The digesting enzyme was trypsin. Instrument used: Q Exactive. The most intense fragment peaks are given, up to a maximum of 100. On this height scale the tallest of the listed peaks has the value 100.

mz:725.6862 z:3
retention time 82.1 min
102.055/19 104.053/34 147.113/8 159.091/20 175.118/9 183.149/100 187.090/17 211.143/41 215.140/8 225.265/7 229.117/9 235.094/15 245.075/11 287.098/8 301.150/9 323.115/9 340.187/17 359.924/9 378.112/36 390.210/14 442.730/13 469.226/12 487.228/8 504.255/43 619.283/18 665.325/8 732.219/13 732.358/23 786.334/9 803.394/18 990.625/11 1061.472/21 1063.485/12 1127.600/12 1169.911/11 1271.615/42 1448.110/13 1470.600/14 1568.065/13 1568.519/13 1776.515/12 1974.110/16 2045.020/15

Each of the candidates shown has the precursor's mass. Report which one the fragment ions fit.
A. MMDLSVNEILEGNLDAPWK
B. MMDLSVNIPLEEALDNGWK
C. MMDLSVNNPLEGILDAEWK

Selected: B, MMDLSVNIPLEEALDNGWK. Ion types: b and y; matched: 2 for A, 9 for B and 2 for C.

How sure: 0.99
Peak assignments: 102.055: E immonium, 104.053: M immonium, 147.113: y(1), 159.091: W immonium, 183.149: internal-IP-CO, 211.143: internal-IP, 229.117: internal-DL, 235.094: a(2), 245.075: b(2)-H2O, 287.098: internal-DNG, 301.150: internal-SVN, 378.112: b(3), 390.210: y(3), 469.226: internal-PLEE, 487.228: y(4)-NH3, 504.255: y(4), 619.283: y(5), 732.358: y(6), 803.394: y(7), 1061.472: y(9), 1271.615: y(11)